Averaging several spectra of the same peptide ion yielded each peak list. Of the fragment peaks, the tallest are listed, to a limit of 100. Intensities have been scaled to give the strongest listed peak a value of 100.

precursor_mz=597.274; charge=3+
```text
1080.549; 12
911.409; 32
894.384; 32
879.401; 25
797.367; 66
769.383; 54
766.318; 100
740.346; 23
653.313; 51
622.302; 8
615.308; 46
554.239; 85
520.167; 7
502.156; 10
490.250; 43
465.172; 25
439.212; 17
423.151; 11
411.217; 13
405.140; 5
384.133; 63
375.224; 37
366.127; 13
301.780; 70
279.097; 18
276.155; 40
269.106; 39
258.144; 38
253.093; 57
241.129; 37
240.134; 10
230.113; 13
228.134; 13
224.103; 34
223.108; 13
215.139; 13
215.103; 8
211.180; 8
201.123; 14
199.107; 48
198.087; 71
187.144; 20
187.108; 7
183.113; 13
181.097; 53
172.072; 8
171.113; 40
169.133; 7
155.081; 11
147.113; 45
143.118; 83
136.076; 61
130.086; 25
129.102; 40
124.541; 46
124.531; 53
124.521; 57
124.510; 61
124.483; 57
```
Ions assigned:
y1+: 147.113
y2+: 276.155
y3+: 375.224
y4+: 490.250
y5+: 653.313
y6+: 740.346
y7+: 797.367
y8+: 911.409
b2+: 171.113
b4+: 439.212
b5+: 554.239
b7+: 766.318
b8+: 879.401
y1-H2O+: 129.102
y1-NH3+: 130.086
y2-H2O+: 258.144
y8-NH3+: 894.384
a2+: 143.118
a4+: 411.217
int. NG: 172.072
int. N(+0.98)V-CO: 187.108
int. N(+0.98)V: 215.103
int. LN: 228.134
int. HD: 253.093
int. MH: 269.106
int. YN(+0.98): 279.097
int. SYN(+0.98): 366.127
int. MHD: 384.133
int. GSYN(+0.98): 423.151
int. HDPD: 465.172
immonium Y: 136.076
Likeliest peptide: GIMHDPDLNGSYN(+0.98)VEK
Probability: 99%
Also possible: n/a
Modifications: deamidation on N13
Elemental formula: C76H116N20O28S
Monoisotopic mass: 1788.7989 Da
Order not shown by the fragments: G1-I2, M3-H4, P6-D7

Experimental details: Taxon: Escherichia coli. MS2 fragmentation method: HCD.